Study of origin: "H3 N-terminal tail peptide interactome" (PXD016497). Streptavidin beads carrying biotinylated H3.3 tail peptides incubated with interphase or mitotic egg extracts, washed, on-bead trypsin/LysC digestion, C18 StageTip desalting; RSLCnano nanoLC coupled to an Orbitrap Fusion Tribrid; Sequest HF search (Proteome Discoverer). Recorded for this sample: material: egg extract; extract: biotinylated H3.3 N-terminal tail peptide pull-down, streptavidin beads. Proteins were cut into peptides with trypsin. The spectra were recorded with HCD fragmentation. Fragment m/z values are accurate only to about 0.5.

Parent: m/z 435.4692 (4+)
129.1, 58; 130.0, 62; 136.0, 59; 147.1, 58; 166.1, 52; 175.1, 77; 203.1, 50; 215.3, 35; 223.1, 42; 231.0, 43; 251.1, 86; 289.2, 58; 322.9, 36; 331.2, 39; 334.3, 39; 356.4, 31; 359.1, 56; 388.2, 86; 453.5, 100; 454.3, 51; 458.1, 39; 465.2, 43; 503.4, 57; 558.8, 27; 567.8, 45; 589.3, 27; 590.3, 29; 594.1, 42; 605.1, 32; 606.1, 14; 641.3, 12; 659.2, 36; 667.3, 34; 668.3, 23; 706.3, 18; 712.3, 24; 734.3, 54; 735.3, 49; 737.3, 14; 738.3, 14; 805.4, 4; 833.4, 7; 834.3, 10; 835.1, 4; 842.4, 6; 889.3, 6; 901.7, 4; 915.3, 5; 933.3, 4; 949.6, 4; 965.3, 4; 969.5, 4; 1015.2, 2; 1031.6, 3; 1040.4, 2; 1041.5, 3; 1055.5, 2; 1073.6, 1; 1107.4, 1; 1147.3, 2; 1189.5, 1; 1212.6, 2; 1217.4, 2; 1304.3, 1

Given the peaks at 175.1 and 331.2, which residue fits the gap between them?
The gap amounts to 156.1; the matching residue is arginine (R) at residue mass 156.1.

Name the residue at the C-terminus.
R = arginine.

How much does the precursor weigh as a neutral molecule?
(m/z − 1.00728) × 4 = 1737.848 Da.

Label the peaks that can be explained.
166.1: y2^2+ | 175.1: y1 | 203.1: b2 | 331.2: y2 | 359.1: b3 | 388.2: y6^2+ | 453.5: y7^2+ | 458.1: b4 | 503.4: y8^2+ | 558.8: y9-H2O^2+ | 567.8: y9^2+ | 641.3: y10^2+ | 706.3: a6 | 734.3: b6 | 805.4: a7 | 833.4: b7 | 889.3: y7-NH3

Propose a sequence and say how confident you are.
SDRVFEVMVETDRR
ID confidence: 0.99
Other contenders: none